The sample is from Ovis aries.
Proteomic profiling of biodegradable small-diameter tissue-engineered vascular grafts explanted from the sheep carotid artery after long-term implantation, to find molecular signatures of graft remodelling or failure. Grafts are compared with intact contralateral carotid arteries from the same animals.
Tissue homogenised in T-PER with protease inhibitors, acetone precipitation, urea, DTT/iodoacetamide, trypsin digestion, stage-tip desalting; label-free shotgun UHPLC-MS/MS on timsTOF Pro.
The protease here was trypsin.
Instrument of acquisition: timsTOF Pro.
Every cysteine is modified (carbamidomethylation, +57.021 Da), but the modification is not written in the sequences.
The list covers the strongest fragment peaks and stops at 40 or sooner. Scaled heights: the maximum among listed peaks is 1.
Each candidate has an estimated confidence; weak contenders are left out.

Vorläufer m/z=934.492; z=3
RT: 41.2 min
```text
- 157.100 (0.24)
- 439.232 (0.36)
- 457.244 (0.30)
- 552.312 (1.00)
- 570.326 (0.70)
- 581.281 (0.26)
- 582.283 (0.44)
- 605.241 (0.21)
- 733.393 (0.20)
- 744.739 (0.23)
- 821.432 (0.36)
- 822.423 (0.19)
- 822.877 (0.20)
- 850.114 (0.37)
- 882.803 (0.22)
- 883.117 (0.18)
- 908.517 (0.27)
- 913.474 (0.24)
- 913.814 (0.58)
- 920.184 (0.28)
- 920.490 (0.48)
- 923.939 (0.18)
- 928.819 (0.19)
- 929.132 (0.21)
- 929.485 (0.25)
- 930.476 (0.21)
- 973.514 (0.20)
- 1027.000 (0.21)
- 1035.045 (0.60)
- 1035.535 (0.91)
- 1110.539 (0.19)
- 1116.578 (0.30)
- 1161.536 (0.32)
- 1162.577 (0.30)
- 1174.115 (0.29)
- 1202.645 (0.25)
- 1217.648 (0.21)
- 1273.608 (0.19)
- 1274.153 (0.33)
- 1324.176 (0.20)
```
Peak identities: 157.100 [b1], 439.232 [b4-H2O], 457.244 [b4], 552.312 [b5-H2O], 570.326 [b5], 581.281 [y10²⁺], 733.393 [b6], 821.432 [y7], 920.490 [y17-NH3²⁺], 928.819 [prec-NH3³⁺], 1035.045 [y19²⁺], 1116.578 [y20²⁺]
Assignment: (+43.01)-LVNSLYPDGSKPVKVPENPPSM(+15.99)VFK (0.35)
Measured neutral mass: 2800.454 Da